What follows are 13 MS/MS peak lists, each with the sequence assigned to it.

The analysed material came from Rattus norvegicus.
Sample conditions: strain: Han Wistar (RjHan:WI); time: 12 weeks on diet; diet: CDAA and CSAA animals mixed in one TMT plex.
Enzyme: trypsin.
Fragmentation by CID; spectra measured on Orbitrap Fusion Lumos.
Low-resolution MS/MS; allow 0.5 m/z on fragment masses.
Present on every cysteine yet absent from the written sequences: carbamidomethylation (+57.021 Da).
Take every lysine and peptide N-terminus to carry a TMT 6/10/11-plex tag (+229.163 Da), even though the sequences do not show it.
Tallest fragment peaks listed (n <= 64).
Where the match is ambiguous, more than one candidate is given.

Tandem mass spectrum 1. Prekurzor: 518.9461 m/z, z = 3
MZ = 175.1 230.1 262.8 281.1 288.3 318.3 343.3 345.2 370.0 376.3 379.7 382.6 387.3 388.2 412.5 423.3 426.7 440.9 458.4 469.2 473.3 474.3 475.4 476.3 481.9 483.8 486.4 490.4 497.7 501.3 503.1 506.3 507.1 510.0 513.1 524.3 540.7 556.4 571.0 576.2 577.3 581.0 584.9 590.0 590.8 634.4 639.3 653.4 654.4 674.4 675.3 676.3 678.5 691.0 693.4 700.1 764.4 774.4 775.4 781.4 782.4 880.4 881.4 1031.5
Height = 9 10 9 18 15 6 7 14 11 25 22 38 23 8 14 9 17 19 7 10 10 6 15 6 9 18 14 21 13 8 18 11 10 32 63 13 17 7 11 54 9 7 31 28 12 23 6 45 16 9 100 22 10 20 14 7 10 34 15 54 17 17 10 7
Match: CGEVVQEHVIR
Conf.: 99%
PTMs: only the fixed ones | Matched intensity: 57% | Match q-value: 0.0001 | Source protein: Filamin binding LIM protein 1 (Fblim1, A0ABK0LP70) | Species: Rattus norvegicus | Residues whose order the peaks leave open: C1-E3
Matched peaks: y1 = 175.1, y4^2 = 262.8, y5-H2O^2 = 318.3, y3 = 387.3, y3+i = 388.2, y7^2 = 440.9, y8^2 = 490.4, y4-H2O = 506.3, prec-H2O^3 = 513.1, y4 = 524.3, b3 = 576.2, b3+i = 577.3, b8^2 = 584.9, b9^2 = 634.4, y5 = 653.4, y5+i = 654.4, b4 = 675.3, b4+i = 676.3, b10^2 = 691.0, y6-NH3 = 764.4, b5 = 774.4, b5+i = 775.4, y6 = 781.4, y6+i = 782.4, y7 = 880.4, y7+i = 881.4, b7 = 1031.5

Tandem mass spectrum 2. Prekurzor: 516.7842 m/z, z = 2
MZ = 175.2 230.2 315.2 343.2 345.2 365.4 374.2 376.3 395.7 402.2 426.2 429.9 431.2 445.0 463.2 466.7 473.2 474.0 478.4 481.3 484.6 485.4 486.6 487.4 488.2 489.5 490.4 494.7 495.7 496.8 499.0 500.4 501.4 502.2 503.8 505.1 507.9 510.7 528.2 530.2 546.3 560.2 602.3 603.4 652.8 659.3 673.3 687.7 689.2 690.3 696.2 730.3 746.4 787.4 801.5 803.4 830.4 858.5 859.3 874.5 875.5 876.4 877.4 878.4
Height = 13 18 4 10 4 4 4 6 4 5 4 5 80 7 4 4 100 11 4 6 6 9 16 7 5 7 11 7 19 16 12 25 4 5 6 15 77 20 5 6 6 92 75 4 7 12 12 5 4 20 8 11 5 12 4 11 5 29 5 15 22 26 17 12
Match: GSADLNAR
Conf.: 99%
PTMs: only the fixed ones | Matched intensity: 38% | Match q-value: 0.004 | Source protein: E3 ubiquitin-protein ligase MIB1 (Mib1, D3ZUV2) | Species: Rattus norvegicus | Residues whose order the peaks leave open: A3-D4
Matched peaks: y1 = 175.2, y3-NH3 = 343.2, b2 = 374.2, y4 = 473.2, prec-H2O^2 = 507.9, b4 = 560.2, y6 = 659.3, b5 = 673.3, y7 = 746.4, b6 = 787.4, a7 = 830.4, b7 = 858.5, b7+i = 859.3

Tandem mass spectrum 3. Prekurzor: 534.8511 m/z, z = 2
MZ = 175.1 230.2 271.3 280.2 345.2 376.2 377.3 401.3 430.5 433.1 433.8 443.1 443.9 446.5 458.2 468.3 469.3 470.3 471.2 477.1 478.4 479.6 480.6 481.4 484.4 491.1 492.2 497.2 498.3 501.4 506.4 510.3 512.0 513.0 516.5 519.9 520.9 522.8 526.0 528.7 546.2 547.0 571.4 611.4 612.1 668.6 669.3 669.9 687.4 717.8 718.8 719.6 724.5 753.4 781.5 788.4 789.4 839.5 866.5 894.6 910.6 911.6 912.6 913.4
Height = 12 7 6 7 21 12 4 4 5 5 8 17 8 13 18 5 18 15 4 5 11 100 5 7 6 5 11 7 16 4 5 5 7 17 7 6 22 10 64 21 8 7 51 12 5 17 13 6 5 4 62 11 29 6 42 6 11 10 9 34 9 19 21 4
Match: DLLPLIR
Conf.: 98%
PTMs: only the fixed ones | Matched intensity: 34% | Residues whose order the peaks leave open: none
Matched peaks: y1 = 175.1, y2-NH3 = 271.3, b1 = 345.2, y3 = 401.3, b2 = 458.2, y4-NH3 = 481.4, y4 = 498.3, prec-H2O^2 = 526.0, b3 = 571.4, y5 = 611.4, y6 = 724.5, b5 = 781.5, b6 = 894.6

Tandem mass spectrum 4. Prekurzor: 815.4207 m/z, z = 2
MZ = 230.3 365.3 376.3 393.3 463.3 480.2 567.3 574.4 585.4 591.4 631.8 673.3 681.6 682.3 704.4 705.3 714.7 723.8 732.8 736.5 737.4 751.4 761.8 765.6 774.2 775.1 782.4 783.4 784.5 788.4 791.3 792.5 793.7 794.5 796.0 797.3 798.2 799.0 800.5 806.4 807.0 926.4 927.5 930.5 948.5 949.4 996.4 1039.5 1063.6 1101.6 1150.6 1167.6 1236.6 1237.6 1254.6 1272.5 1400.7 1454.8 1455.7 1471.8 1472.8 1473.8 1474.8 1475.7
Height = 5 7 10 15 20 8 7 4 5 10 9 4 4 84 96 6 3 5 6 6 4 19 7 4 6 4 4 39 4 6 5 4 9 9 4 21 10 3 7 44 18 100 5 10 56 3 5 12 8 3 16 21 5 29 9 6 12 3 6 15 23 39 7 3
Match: YSSDEDLQSK
Conf.: 99%
PTMs: only the fixed ones | Matched intensity: 62% | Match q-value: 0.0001 | Source protein: Allograft inflammatory factor 1 (Aif1, P55009) | Species: Rattus norvegicus | Residues whose order the peaks leave open: E5-D6
Matched peaks: a1 = 365.3, y1 = 376.3, b1 = 393.3, y2 = 463.3, b2 = 480.2, b3 = 567.3, y3-NH3 = 574.4, y3 = 591.4, b4 = 682.3, y4 = 704.4, y4+i = 705.3, prec-H2O^2 = 806.4, b6 = 926.4, b6+i = 927.5, y6-H2O = 930.5, y6 = 948.5, y6+i = 949.4, b7 = 1039.5, y7 = 1063.6, y8 = 1150.6, b8 = 1167.6, b9-H2O = 1236.6, y9 = 1237.6, b9 = 1254.6

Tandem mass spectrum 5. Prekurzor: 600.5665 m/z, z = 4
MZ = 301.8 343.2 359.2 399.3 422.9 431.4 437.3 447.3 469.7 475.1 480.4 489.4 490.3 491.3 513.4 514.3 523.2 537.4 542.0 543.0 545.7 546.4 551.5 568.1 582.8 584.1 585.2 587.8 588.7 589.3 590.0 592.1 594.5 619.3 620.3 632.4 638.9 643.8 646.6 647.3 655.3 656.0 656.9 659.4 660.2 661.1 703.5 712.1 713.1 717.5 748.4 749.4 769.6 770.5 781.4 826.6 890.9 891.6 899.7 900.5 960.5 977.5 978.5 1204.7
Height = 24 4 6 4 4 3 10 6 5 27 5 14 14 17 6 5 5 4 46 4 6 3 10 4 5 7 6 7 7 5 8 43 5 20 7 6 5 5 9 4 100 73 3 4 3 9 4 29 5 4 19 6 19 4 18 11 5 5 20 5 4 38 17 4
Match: LFEENDINLTHIESRPSR
Conf.: 99%
PTMs: only the fixed ones | Matched intensity: 57% | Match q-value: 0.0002 | Source protein: Phenylalanine-4-hydroxylase (Pah, P04176) | Species: Rattus norvegicus | Residues whose order the peaks leave open: F2-E3, N5-D6, H11-E13, S14-R15, P16-R18
Matched peaks: y5^2 = 301.8, b1 = 343.2, y3 = 359.2, y11^3 = 437.3, y12^3 = 475.1, b6^2 = 489.4, y8^2 = 491.3, y9^2 = 542.0, y14^3 = 551.5, b3 = 619.3, b3+i = 620.3, y11-H2O^2 = 646.6, y11^2 = 655.3, b9^2 = 659.4, y12^2 = 712.1, b4 = 748.4, b4+i = 749.4, y13^2 or b11-H2O^2 = 769.6, b13^2 = 899.7, b6-NH3 = 960.5, b6 = 977.5, b6+i = 978.5, b8 = 1204.7

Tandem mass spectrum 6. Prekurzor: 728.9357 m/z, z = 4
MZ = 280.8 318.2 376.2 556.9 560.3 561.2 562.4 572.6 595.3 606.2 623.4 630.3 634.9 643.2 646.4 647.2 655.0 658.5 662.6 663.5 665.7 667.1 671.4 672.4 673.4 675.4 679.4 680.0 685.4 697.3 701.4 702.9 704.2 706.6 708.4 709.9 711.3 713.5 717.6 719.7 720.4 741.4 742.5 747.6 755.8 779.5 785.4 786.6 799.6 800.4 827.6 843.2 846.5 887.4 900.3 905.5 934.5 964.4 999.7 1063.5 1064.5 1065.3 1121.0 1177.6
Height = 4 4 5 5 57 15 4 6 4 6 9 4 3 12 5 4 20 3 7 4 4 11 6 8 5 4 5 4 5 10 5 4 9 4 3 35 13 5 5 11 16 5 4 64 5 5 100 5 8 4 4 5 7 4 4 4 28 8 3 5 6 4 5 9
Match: AVLSAVELLDKSNQAELLPSK
Conf.: 99%
PTMs: only the fixed ones | Matched intensity: 19% | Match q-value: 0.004 | Source protein: Inter alpha-trypsin inhibitor, heavy chain 4 (Itih4, F7EYF5) | Species: Rattus norvegicus | Residues whose order the peaks leave open: A1-A5, V6-E7, L8-K11, N13-Q14, A15-L18, P19-S20
Matched peaks: y1 = 376.2, y3 = 560.3, y3+i = 561.2, y10^2 = 658.5, b5 = 671.4, y14^3 = 672.4, b11^2 = 799.6, b12^2 = 843.2, b14^2 = 964.4, b18^2 = 1177.6

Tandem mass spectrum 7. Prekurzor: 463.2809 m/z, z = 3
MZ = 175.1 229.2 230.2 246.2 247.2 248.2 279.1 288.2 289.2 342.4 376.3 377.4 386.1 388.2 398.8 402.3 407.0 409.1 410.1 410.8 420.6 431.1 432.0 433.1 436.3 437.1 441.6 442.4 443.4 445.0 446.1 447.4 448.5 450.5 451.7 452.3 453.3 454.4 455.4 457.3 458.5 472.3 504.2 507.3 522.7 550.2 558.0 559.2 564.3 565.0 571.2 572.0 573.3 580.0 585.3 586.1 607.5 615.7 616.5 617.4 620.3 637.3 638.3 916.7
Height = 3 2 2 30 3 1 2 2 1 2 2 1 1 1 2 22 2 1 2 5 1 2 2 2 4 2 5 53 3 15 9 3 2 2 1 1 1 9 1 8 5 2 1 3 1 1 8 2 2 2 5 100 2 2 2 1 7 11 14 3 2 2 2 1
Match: SKEIPEAR
Conf.: 95%
PTMs: only the fixed ones | Matched intensity: 45% | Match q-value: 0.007 | Source protein: Apolipoprotein B-100 (Apob, Q7TMA5) | Species: Rattus norvegicus | Residues whose order the peaks leave open: S1-E3, I4-P5
Matched peaks: y1 = 175.1, y2 = 246.2, b3^2 = 402.3, y4-H2O = 454.4, y4-H2O+i = 455.4, b5^2 = 507.3, b6^2 = 572.0, b7^2 = 607.5

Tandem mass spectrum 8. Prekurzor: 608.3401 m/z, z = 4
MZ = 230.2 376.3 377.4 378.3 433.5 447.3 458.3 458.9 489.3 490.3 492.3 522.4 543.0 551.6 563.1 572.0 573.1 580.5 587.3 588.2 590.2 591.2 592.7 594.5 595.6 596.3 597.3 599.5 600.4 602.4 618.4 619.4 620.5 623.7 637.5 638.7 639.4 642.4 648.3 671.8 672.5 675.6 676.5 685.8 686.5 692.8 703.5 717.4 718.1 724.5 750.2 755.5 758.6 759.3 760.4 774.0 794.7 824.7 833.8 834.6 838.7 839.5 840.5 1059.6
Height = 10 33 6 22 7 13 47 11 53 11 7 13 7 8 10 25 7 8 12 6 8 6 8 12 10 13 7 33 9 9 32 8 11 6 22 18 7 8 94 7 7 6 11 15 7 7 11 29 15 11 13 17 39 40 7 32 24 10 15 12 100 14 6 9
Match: NVKDQVMCIEHEIK
Conf.: 99%
PTMs: only the fixed ones | Matched intensity: 53% | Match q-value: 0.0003 | Residues whose order the peaks leave open: N1-D4
Matched peaks: y1 = 376.3, y1+i = 377.4, y4^2 = 378.3, b4^2 = 458.3, y2 = 489.3, y2+i = 490.3, b5^2 = 522.4, b6^2 = 572.0, y3 = 618.4, y3+i = 619.4, b7^2 = 637.5, b12^3 = 648.3, b8^2 = 717.4, y4 = 755.5, y10^2 = 758.6, b9^2 = 774.0, b10^2 = 838.7

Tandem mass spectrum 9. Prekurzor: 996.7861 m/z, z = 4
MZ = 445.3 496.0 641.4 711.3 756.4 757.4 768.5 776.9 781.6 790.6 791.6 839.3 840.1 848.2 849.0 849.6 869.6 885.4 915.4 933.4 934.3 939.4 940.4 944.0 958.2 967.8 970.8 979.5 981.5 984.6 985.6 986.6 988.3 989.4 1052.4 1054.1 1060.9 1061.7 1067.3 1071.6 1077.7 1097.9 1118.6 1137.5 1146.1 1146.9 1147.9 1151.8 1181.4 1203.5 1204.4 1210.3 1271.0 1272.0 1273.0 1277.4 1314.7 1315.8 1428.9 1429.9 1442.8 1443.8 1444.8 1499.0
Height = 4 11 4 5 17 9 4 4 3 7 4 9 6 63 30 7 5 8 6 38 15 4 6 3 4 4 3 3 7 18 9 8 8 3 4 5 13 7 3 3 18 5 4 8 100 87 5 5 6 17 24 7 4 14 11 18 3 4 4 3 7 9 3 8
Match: QSPVDIDTGTAQHDPSLQPLLICYDKVASK
Conf.: 90%
PTMs: only the fixed ones | Matched intensity: 45% | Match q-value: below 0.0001 | Source protein: Carbonic anhydrase 2 (Ca2, P27139) | Species: Rattus norvegicus | Residues whose order the peaks leave open: Q1-V4, T8-A11, P15-Q18, P19-I22, C23-D25, K26-K30
Matched peaks: y5^2 = 496.0, b4 = 641.4, b5 = 756.4, b5+i = 757.4, b14^2 or y18^3 = 848.2, b6 = 869.6, y12^2 = 933.4, b7 = 984.6, b7+i = 985.6, b18^2 = 1060.9, y16^2 = 1146.1, y17^2 = 1203.5, y18^2 = 1272.0, b11 = 1314.7, y8 = 1428.9, y8+i = 1429.9, b12 = 1442.8

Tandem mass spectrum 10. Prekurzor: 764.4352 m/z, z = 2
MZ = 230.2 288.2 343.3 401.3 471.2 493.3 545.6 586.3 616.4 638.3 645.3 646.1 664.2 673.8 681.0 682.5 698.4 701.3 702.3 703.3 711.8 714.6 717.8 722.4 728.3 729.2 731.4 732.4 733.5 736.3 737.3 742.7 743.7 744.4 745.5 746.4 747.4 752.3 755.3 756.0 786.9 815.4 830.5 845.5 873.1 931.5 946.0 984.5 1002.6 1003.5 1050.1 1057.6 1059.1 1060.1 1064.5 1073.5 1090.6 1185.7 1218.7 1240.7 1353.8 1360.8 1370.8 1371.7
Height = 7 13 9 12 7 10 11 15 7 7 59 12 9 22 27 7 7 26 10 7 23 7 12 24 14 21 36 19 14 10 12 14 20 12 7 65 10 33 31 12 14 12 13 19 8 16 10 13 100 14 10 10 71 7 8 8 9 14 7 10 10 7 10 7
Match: LQLEAQAQELR
Conf.: 90%
PTMs: only the fixed ones | Matched intensity: 13% | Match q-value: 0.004 | Source protein: Small ribosomal subunit protein mS26 (Mrps26, Q9EPJ3) | Species: Rattus norvegicus | Residues whose order the peaks leave open: L3-E4, A7-E9
Matched peaks: y2 = 288.2, b1 = 343.3, b2 = 471.2, y5 = 616.4, y6 = 744.4, y6+i = 745.5, prec-H2O^2 = 755.3, y7 = 815.4, y9 = 1057.6, y10 = 1185.7, b9 = 1240.7, b10 = 1353.8

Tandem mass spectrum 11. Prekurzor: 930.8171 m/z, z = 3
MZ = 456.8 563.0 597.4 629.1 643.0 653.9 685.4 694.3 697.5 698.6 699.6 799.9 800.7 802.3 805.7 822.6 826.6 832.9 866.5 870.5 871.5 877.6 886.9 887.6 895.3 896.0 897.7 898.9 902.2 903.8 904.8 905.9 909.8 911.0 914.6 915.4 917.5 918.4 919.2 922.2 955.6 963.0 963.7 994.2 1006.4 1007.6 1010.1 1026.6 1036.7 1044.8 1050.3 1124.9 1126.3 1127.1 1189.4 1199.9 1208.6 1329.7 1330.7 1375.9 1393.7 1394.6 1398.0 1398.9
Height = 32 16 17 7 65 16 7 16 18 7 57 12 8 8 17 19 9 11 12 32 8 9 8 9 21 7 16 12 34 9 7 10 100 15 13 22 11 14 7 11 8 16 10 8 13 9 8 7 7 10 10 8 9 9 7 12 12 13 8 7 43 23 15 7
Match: LKPDIVCIPDEADM(ox)GTADSLR
Conf.: 99%
PTMs: oxidation on M14 | Matched intensity: 39% | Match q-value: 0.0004 | Source protein: Translation initiation factor eIF2B subunit gamma (Eif2b3, P70541) | Species: Rattus norvegicus | Residues whose order the peaks leave open: L1-D4, I5-V6, P9-D10, G15-D18, S19-R21
Matched peaks: b4^2 = 456.8, b6^2 = 563.0, b7^2 = 643.0, y13^2 = 697.5, b8^2 = 699.6, b10^2 = 805.7, y8 = 866.5, b11^2 = 870.5, b12^2 = 905.9, b13^2 = 963.0, b14^2 = 1036.7, b6 = 1124.9, b18^2 = 1208.6, y13 = 1393.7, y13+i = 1394.6, b8 = 1398.0, b8+i = 1398.9

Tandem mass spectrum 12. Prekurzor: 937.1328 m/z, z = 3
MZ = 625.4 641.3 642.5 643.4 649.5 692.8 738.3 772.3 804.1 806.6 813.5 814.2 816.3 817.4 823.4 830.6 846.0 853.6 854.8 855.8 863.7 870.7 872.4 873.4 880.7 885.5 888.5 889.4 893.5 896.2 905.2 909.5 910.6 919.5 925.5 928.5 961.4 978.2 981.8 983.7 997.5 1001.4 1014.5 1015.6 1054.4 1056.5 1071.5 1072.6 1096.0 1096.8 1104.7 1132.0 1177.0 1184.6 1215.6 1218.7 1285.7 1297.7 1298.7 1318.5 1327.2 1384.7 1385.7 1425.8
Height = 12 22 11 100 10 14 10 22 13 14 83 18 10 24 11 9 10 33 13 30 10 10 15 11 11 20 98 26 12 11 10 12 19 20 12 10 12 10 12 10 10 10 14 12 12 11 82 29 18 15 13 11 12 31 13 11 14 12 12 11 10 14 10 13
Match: QVCEAAPDNAVQLLGELMNQSHR
Conf.: 99%
PTMs: only the fixed ones | Matched intensity: 57% | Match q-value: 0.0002 | Source protein: N-acetylgalactosamine kinase (Galk2, Q5XIG6) | Species: Rattus norvegicus | Residues whose order the peaks leave open: Q1-V2, C3-A5, P7-D8, N9-A10, N19-H22
Matched peaks: y5 = 641.3, b10^2 = 643.4, y11^2 = 649.5, y6 = 772.3, b13^2 = 813.5, b5 = 817.4, y15^2 = 855.8, y7 = 885.5, b6 = 888.5, b6+i = 889.4, y8 = 1014.5, y9 = 1071.5, y9+i = 1072.6, y21^2 = 1177.0, y10 = 1184.6, b10 = 1285.7, y11 = 1297.7, y11+i = 1298.7, b22^2 = 1318.5, b11 = 1384.7, b11+i = 1385.7, y12 = 1425.8

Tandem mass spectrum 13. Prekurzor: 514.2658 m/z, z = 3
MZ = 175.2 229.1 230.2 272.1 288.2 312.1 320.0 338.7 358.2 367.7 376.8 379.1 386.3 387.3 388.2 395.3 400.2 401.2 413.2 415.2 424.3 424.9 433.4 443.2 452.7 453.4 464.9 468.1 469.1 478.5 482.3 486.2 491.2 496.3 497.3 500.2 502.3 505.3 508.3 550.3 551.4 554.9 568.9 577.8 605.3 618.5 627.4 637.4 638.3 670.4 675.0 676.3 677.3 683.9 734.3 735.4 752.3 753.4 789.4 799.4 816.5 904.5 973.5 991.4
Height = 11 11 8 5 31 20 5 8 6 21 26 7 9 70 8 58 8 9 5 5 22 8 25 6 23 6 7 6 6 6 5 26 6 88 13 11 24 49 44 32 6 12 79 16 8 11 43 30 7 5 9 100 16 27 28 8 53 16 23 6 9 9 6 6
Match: MEDALDSYVIR
Conf.: 99%
PTMs: only the fixed ones | Matched intensity: 76% | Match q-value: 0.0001 | Source protein: Propionyl-CoA carboxylase alpha chain, mitochondrial (Pcca, P14882) | Species: Rattus norvegicus | Residues whose order the peaks leave open: M1-D3
Matched peaks: y1 = 175.2, y2 = 288.2, b4^2 = 338.7, y6-H2O^2 = 367.7, y6^2 = 376.8, b5-H2O^2 = 386.3, y3 = 387.3, y3+i = 388.2, b5^2 = 395.3, y7-H2O^2 = 424.3, y7^2 = 433.4, b6^2 = 452.7, b7^2 = 496.3, prec-H2O^3 = 508.3, y4 = 550.3, y4+i = 551.4, b8-H2O^2 = 568.9, b8^2 = 577.8, b3 = 605.3, b9-H2O^2 = 618.5, b9^2 = 627.4, y5 = 637.4, y5+i = 638.3, b10-H2O^2 = 675.0, b4 = 676.3, b4+i = 677.3, b10^2 = 683.9, y6-H2O = 734.3, y6 = 752.3, y6+i = 753.4, b5 = 789.4, b6 = 904.5, b7-H2O = 973.5, b7 = 991.4